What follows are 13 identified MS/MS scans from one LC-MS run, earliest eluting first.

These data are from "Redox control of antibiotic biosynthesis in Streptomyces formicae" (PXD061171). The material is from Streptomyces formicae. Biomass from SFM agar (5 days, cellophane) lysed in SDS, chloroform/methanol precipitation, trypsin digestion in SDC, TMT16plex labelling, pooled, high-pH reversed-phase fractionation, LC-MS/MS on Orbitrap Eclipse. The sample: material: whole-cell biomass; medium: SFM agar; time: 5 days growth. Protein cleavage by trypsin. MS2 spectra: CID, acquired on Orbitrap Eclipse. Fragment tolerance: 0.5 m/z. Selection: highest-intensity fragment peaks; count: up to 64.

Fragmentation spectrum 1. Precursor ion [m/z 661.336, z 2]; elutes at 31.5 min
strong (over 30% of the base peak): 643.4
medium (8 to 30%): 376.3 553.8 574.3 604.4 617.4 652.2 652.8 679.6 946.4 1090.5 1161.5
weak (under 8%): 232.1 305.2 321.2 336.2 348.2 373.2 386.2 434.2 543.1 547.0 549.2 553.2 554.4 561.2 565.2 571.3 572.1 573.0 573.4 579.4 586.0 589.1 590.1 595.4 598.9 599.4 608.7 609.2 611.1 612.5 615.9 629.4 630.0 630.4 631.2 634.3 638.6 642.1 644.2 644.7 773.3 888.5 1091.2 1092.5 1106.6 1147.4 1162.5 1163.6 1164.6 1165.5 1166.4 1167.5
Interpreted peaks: 232.1 = y2 | 434.2 = y4 | 946.4 = y10 | 376.3 = b1 | 888.5 = b7 | 1090.5 = b9 | 1147.4 = b10 | 348.2 = a1 | 631.2 = a4 | 652.2 = precursor-H2O++
Leading candidate: [TMTpro]-APGETGASDGR (prob. 0.90)

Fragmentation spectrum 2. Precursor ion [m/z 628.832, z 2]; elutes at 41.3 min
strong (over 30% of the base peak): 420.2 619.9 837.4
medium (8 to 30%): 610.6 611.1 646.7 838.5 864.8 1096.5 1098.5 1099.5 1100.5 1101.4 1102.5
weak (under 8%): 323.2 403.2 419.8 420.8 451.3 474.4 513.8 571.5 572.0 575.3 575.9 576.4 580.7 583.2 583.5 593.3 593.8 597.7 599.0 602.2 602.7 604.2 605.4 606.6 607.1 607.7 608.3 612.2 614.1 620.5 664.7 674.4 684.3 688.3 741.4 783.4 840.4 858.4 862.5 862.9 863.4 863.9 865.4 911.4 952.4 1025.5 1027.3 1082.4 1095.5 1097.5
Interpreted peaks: 474.4 = y5 | 674.4 = y7 | 837.4 = y8 | 420.2 = b1 | 583.2 = b2 | 684.3 = b3 | 783.4 = b4 | 840.4 = b5 | 911.4 = b6 | 1025.5 = b7 | 1082.4 = b8 | 619.9 = precursor-H2O++ | 838.5 = y8 isotope
Leading candidate: [TMTpro]-DYTVGANGR (prob. 0.99)

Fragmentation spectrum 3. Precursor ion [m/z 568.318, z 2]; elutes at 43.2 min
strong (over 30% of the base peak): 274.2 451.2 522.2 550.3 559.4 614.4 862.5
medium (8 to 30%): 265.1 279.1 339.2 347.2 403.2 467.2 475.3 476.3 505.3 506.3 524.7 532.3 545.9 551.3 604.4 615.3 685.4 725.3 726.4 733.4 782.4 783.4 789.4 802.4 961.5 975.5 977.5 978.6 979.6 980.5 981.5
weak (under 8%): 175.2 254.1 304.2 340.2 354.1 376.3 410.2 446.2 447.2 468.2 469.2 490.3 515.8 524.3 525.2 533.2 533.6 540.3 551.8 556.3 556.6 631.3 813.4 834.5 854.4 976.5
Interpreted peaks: 175.2 = y1 | 274.2 = y2 | 403.2 = y3 | 532.3 = y4 | 376.3 = b1 | 475.3 = b2 | 604.4 = b3 | 733.4 = b4 | 862.5 = b5 | 961.5 = b6 | 834.5 = a5 | 559.4 = precursor-H2O++
Leading candidate: [TMTpro]-AVEEEVR (prob. 0.99)

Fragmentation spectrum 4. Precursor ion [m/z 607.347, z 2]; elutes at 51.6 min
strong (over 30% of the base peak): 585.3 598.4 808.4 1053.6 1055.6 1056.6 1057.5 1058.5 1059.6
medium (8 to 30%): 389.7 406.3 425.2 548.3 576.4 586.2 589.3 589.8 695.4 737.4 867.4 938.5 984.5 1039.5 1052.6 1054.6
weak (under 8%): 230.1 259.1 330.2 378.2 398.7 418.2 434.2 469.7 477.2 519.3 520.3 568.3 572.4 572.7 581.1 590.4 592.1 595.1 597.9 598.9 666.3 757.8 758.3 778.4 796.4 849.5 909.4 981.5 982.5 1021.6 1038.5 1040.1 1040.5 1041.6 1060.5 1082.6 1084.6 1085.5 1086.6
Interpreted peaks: 418.2 = y4 | 519.3 = y5 | 666.3 = y6 | 737.4 = y7 | 808.4 = y8 | 406.3 = b1 | 477.2 = b2 | 548.3 = b3 | 695.4 = b4 | 796.4 = b5 | 867.4 = b6 | 938.5 = b7 | 1039.5 = b8 | 259.1 = y2-NH3 | 330.2 = y3-NH3 | 778.4 = b5-H2O | 849.5 = b6-H2O | 1021.6 = b8-H2O | 378.2 = a1 | 520.3 = a3 | 598.4 = precursor-H2O++
Leading candidate: [TMTpro]-TAAFTAATR (prob. 0.99)

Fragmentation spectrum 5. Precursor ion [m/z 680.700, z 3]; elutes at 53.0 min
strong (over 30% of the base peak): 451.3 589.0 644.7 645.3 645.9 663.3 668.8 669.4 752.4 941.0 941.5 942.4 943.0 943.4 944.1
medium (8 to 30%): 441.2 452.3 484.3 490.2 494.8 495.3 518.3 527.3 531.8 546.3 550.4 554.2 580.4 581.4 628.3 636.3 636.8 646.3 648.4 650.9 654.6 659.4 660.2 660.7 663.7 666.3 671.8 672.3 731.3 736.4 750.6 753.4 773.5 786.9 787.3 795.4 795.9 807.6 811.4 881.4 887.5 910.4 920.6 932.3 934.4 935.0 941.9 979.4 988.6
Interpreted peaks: 451.3 = y1 | 580.4 = y2 | 752.4 = y4 | 881.4 = y5 | 546.3 = b3 | 659.4 = b4 | 773.5 = b5 | 887.5 = b6 | 988.6 = b7 | 494.8 = b7++ | 645.3 = b10++ | 795.4 = b13++ | 452.3 = y1 isotope | 581.4 = y2 isotope | 753.4 = y4 isotope
Leading candidate: [TMTpro]-VAAINNTGNEDGEK[TMTpro] (prob. 0.90)

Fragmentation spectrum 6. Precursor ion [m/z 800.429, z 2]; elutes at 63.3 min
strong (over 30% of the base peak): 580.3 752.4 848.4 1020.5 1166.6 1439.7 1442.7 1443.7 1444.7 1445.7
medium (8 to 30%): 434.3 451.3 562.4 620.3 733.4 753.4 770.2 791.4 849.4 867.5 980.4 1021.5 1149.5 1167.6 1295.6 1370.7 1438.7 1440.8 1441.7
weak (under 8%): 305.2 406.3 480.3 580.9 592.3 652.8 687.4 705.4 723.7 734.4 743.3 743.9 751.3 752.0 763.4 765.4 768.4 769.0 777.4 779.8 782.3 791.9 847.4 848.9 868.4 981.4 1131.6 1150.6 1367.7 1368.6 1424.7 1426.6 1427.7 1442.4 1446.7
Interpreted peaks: 451.3 = y1 | 580.3 = y2 | 752.4 = y4 | 867.5 = y5 | 980.4 = y6 | 1166.6 = y7 | 620.3 = b2 | 733.4 = b3 | 848.4 = b4 | 1020.5 = b6 | 1149.5 = b7 | 562.4 = y2-H2O | 1131.6 = b7-H2O | 406.3 = a1 | 592.3 = a2 | 705.4 = a3 | 791.4 = precursor-H2O++ | 753.4 = y4 isotope | 868.4 = y5 isotope | 981.4 = y6 isotope | 1021.5 = b6 isotope | 1150.6 = b7 isotope | 1167.6 = y7 isotope
Leading candidate: [TMTpro]-EWIDGDEK[TMTpro] (prob. 0.99)

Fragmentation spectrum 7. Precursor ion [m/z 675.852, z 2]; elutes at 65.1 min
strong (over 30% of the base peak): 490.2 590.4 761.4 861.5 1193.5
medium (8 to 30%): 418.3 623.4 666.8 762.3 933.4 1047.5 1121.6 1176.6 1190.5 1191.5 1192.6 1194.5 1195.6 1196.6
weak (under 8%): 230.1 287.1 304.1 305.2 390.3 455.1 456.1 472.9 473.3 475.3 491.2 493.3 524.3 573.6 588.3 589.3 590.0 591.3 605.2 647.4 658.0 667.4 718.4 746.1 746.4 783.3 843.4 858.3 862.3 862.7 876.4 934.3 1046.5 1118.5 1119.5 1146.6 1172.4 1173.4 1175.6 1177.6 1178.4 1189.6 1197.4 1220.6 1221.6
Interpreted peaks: 304.1 = y2 | 490.2 = y3 | 605.2 = y4 | 761.4 = y6 | 876.4 = y7 | 933.4 = y8 | 418.3 = b1 | 475.3 = b2 | 590.4 = b3 | 647.4 = b4 | 746.4 = b5 | 861.5 = b6 | 1047.5 = b7 | 1176.6 = b8 | 473.3 = y3-NH3 | 390.3 = a1 | 666.8 = precursor-H2O++ | 491.2 = y3 isotope | 591.3 = b3 isotope | 762.3 = y6 isotope | 862.3 = b6 isotope | 934.3 = y8 isotope | 1177.6 = b8 isotope
Leading candidate: [TMTpro]-LGDGVDWER (prob. 0.99)

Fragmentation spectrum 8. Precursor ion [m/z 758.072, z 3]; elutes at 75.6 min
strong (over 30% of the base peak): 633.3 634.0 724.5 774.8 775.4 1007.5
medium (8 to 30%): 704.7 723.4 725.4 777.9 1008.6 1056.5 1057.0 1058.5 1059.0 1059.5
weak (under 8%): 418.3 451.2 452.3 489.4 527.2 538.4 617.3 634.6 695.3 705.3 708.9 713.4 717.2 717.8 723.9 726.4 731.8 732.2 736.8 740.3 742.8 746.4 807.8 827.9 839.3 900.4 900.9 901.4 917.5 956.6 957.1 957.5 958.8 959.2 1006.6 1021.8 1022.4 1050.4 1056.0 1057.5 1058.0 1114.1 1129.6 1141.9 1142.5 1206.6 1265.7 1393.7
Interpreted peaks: 451.2 = y1 | 538.4 = y2 | 724.5 = y3 | 839.3 = y4 | 1007.5 = y6 | 713.4 = b3 | 1265.7 = b8 | 633.3 = b8++ | 774.8 = b11++ | 725.4 = y3 isotope | 1008.6 = y6 isotope
Leading candidate: [TMTpro]-FFNPSRPDPADWSK[TMTpro] (prob. 0.99)

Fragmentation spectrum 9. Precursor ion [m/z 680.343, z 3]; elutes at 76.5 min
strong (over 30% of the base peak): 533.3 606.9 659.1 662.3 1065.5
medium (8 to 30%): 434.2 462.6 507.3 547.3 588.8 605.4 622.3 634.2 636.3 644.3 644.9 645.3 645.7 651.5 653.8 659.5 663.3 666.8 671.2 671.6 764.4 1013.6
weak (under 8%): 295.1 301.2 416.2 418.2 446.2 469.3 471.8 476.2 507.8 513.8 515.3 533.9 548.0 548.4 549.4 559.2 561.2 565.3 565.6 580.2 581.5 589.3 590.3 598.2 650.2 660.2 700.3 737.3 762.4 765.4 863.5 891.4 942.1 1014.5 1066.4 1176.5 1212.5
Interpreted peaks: 622.3 = y4 | 764.4 = y6 | 863.5 = y7 | 513.8 = y8++ | 549.4 = y9++ | 651.5 = b3 | 1013.6 = b7 | 507.3 = b7++ | 1176.5 = b8 | 588.8 = b8++ | 295.1 = y2-NH3 | 605.4 = y4-NH3 | 765.4 = y6 isotope | 1014.5 = b7 isotope
Leading candidate: [TMTpro]-FAQFSGAYVAAYM[Oxidation]HR (prob. 0.90)

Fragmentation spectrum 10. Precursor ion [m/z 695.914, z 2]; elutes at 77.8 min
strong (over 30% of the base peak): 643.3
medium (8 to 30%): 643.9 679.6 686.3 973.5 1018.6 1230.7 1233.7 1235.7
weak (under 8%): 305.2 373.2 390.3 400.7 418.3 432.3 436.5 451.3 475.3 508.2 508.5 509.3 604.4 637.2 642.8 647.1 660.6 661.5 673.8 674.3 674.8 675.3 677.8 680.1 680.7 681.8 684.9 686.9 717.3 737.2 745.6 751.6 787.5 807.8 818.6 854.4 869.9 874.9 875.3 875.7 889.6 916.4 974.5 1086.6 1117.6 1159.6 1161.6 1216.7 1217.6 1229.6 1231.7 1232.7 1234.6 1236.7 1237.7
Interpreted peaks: 373.2 = y3 | 674.3 = y6 | 787.5 = y7 | 973.5 = y9 | 418.3 = b1 | 604.4 = b3 | 717.3 = b4 | 818.6 = b5 | 1018.6 = b7 | 1117.6 = b8 | 1216.7 = b9 | 390.3 = a1 | 686.9 = precursor-H2O++ | 974.5 = y9 isotope | 1217.6 = b9 isotope
Leading candidate: [TMTpro]-IGELTAEVVR (prob. 0.90)

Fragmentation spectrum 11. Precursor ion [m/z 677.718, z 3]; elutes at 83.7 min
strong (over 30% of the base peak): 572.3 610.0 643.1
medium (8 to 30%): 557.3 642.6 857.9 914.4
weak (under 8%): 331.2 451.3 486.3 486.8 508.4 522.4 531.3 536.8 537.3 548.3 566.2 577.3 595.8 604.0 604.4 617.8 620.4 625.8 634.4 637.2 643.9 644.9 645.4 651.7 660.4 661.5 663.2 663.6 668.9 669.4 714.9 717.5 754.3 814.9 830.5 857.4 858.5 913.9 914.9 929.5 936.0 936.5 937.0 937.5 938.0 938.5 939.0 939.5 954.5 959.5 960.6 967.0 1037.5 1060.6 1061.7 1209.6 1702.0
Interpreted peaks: 331.2 = y2 | 536.8 = y9++ | 604.4 = b3 | 717.5 = b4 | 830.5 = b5 | 959.5 = b6 | 1060.6 = b7 | 645.4 = y5-NH3 | 857.4 = y7-NH3 | 960.6 = b6 isotope
Leading candidate: [TMTpro]-VAELLETPVIESDRR (prob. 0.90)

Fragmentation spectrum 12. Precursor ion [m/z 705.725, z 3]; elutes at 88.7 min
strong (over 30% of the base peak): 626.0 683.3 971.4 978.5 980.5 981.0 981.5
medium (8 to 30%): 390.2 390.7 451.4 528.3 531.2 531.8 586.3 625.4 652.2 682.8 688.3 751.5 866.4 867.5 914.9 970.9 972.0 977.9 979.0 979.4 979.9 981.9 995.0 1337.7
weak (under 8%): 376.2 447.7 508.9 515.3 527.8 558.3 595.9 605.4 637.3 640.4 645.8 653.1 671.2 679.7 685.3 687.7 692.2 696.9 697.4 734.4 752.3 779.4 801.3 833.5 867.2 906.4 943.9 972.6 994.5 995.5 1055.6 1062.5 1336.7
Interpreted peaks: 779.4 = y4 | 390.2 = y4++ | 625.4 = y8++ | 683.3 = y9++ | 376.2 = b1 | 751.5 = b4 | 866.4 = b5 | 1336.7 = b9 | 971.4 = b12++ | 752.3 = b4 isotope
Leading candidate: [TMTpro]-ALFDDLLEDK[TMTpro]GDR (prob. 0.90)

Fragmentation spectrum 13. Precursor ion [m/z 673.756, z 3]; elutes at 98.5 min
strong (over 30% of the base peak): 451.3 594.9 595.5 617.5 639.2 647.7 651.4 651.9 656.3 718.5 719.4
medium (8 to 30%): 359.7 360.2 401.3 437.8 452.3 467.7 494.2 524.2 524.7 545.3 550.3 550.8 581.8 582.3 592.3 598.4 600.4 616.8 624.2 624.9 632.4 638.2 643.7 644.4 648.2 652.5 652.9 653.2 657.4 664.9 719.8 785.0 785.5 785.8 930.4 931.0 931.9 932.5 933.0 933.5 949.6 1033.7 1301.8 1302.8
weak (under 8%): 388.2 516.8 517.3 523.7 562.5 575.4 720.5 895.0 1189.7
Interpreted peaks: 451.3 = y1 | 550.3 = y2 | 718.5 = y4 | 949.6 = b6 | 524.2 = b7++ | 594.9 = b9++ | 1301.8 = b10 | 651.4 = b10++ | 785.5 = b13++ | 452.3 = y1 isotope | 719.4 = y4 isotope
Leading candidate: [TMTpro]-LFVIGDPAALPAVK[TMTpro] (prob. 0.90)